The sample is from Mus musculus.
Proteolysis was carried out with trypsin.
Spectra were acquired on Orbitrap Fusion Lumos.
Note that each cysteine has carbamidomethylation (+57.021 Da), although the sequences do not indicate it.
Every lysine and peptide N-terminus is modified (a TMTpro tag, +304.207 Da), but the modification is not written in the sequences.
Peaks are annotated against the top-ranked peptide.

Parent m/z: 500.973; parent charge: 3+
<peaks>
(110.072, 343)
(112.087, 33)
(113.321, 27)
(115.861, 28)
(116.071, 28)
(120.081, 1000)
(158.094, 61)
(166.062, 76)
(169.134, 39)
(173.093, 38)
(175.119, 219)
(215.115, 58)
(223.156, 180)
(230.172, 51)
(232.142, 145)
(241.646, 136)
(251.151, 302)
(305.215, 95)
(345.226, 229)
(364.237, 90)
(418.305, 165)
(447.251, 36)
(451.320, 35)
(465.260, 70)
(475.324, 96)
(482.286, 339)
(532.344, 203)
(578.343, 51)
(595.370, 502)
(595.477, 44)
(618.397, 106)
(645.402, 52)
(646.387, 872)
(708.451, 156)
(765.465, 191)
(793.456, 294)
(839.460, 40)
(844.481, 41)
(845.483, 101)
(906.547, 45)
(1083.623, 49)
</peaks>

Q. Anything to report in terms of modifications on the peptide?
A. No, nothing to report.

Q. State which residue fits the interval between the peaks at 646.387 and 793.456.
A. With a residue mass of 147.068, phenylalanine (F) matches the gap of 147.069.

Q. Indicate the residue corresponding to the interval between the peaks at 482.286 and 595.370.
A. Subtraction gives 113.084, which matches the residue mass of leucine or isoleucine (L/I) (113.084).

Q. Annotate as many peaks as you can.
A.
- 175.119: y1
- 232.142: y2
- 345.226: y3
- 482.286: y4
- 241.646: y4++
- 595.370: y5
- 708.451: y6
- 1083.623: y10
- 418.305: b1
- 475.324: b2
- 532.344: b3
- 646.387: b4
- 793.456: b5
- 906.547: b6
- 158.094: y1-NH3
- 215.115: y2-NH3
- 465.260: y4-NH3
- 578.343: y5-NH3
- 765.465: a5
- 223.156: int(IH-CO)
- 251.151: int(IH)
- 364.237: int(IIH)
- 110.072: Imm-H
- 112.087: Imm-R-NH3
- 120.081: Imm-F
- 305.215: tag ion

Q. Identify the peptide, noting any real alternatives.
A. LGGNFIIHIGR
Chance of being right: 99%

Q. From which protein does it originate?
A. Leucine-rich repeat and fibronectin type-III domain-containing protein 2 (Lrfn2, Q80TG9), residues 59 to 69.

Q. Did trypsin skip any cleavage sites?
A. Missed sites: 0.

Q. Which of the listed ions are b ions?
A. b1, b2, b3, b4, b5 and b6.